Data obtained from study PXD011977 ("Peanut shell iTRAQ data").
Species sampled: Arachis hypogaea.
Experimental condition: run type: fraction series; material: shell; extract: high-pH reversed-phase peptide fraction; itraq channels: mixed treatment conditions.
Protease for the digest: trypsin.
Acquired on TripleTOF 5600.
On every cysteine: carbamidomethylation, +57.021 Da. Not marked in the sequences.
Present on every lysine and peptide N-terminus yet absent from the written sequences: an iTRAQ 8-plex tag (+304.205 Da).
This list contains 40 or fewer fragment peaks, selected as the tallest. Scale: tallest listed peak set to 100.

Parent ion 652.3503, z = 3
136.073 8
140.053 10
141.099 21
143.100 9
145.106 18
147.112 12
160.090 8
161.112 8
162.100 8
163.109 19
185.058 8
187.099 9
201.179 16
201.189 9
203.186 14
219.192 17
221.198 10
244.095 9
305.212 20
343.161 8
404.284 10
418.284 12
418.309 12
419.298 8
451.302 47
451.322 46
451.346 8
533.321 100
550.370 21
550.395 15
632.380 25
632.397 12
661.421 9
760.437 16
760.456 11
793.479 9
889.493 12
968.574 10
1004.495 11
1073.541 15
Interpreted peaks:
intact tag	305.212
y1	451.322
y2	550.395
b3	632.397
y3-H2O	661.421
b4	760.456
y4	793.479
b5	889.493
b7-H2O	1073.541
Peptide candidates: {"IDVQEDSANEVK": "very high"}
Theoretical neutral mass: 1954.0469 Da
Precursor error: -9.1 ppm
Share of listed intensity explained: 23%
Precursor neutral mass: 1954.029 Da
Order taken from the database: I1-V3, D6-A8, N9-E10